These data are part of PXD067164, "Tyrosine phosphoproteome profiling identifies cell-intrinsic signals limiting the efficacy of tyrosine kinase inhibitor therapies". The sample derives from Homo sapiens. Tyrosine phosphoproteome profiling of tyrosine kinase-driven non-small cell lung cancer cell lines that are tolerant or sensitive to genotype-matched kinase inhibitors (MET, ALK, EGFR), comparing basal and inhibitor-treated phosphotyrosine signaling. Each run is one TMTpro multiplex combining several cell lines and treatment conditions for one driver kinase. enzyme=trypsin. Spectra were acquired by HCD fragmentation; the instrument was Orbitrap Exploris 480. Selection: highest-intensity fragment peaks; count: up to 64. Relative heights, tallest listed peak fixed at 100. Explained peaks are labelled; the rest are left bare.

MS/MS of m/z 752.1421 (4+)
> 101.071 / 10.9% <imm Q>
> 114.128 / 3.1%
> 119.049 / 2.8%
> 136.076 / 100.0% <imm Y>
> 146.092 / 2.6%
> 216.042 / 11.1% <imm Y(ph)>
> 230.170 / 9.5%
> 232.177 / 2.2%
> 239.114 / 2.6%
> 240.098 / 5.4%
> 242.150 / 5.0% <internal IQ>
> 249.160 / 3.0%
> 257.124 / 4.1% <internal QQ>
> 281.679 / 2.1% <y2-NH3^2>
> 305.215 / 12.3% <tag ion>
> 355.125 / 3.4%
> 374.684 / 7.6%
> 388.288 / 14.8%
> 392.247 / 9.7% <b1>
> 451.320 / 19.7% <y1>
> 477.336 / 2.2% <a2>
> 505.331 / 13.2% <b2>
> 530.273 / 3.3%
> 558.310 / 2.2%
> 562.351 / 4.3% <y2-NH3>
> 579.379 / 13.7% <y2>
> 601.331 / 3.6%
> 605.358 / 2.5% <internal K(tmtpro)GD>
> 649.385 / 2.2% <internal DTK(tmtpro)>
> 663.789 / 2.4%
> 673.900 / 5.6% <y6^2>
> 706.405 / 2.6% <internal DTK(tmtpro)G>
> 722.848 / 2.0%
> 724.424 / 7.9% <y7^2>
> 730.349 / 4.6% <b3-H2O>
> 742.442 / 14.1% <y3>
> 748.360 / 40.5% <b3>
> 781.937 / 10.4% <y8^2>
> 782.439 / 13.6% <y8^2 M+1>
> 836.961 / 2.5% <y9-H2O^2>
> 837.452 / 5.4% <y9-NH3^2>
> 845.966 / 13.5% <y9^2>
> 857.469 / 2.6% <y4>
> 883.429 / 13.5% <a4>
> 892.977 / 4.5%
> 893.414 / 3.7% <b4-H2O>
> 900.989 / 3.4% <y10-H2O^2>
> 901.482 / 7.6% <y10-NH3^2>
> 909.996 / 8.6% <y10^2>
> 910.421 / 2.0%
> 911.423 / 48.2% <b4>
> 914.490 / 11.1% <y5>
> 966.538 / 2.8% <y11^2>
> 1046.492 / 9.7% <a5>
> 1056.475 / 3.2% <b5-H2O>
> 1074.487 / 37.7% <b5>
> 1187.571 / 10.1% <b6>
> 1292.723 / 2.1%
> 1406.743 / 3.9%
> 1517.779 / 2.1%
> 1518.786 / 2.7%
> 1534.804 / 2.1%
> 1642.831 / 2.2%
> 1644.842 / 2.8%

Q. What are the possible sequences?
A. (tmtpro)-SLY(ph)YYIQQDTK(tmtpro)GDYQK(tmtpro) (firm)

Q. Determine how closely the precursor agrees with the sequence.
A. Error in ppm: -0.4 (calculated m/z 752.1424).

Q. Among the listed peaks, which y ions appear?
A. y1, y2, y3, y4, y5, y6, y7, y8, y9, y10 and y11.

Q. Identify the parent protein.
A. Annexin A2 (ANXA2, P07355), residues 314 to 329 (shared; other genes: 1).

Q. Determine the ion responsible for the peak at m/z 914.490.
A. m/z 914.490 is due to y5, that is, the last 5 residues (GDYQK), charge 1+.